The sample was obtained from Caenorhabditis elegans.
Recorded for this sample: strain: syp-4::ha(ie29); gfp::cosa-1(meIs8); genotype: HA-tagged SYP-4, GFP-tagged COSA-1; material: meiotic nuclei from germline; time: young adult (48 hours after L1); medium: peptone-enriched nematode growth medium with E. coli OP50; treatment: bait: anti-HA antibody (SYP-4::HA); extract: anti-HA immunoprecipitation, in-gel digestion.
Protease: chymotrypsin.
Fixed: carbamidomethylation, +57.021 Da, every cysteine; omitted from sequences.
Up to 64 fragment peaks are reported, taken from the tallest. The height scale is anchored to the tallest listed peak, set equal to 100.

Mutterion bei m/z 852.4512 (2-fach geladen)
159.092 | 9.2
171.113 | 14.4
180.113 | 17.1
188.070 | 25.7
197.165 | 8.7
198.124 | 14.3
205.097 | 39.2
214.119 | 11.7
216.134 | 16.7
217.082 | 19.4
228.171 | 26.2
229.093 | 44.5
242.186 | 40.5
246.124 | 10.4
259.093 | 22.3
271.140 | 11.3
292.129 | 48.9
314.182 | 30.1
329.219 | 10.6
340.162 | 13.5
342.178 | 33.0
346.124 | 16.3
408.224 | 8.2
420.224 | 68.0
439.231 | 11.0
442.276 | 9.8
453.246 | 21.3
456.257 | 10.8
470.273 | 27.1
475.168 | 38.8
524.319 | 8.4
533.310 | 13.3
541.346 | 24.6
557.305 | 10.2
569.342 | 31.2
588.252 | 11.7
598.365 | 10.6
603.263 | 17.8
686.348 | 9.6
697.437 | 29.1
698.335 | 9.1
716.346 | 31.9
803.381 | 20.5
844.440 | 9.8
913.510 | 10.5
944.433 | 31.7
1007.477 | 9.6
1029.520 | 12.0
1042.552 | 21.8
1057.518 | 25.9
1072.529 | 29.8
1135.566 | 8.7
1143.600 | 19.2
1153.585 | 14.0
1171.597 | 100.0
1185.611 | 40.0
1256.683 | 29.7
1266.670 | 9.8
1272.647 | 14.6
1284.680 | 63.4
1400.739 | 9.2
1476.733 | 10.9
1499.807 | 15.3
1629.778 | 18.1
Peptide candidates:
#1 VKGGNLKSEEEIKSW, probability 99%
Calculated mass: 1702.8890 Da; Precursor error: -0.7 ppm; Matched intensity: 54%; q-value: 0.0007; Protein match: Putative thiosulfate sulfurtransferase mpst-1 (mpst-1, O17730); Location: 248-262; Stretches of unproven order: V1-K2, G3-N5, S8-E9
What each peak is:
ion	m/z
b11	1171.597
y3	420.224
b12	1284.680
y2	292.129
int. GGN	229.093
y1	205.097
int. SEEE	475.168
int. GGNL	342.178
b6	569.342
a12	1256.683
b7	697.437
b2	228.171
a6	541.346
b10	1042.552
a11	1143.600
int. SEE	346.124
b14	1499.807
b11-H2O	1153.585
y4	533.310
b5-NH3	439.231
y13	1476.733
b5	456.257
int. LKS	329.219
b9	913.510
b12-H2O	1266.670
y8	1007.477
Imm-W	159.092
y9	1135.566